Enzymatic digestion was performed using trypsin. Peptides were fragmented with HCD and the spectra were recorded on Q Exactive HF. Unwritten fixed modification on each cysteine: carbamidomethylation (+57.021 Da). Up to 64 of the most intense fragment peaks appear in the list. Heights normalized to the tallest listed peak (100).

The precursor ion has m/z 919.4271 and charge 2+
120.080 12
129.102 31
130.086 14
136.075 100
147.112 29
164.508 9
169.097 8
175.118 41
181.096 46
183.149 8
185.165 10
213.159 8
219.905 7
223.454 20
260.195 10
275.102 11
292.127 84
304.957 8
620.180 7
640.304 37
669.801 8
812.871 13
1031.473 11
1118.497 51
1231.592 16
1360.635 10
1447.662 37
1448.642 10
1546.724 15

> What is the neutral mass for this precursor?
The expression (m/z − 1.00728) × 2 evaluates to 1836.840 Da.

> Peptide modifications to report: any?
None to report.

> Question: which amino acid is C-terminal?
Arginine, i.e. R.

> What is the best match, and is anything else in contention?
YQVSEISIYDSTNYR
Certainty: 0.99

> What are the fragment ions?
136.08 is Y immonium; 175.12 is y1; 275.10 is b2-17; 292.13 is b2; 640.30 is y5; 1031.47 is y8; 1118.50 is y9; 1231.59 is y10; 1360.64 is y11; 1447.66 is y12; 1546.72 is y13

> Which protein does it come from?
RNA-binding protein 44 (Rbm44, Q3V089), residues 815 to 829.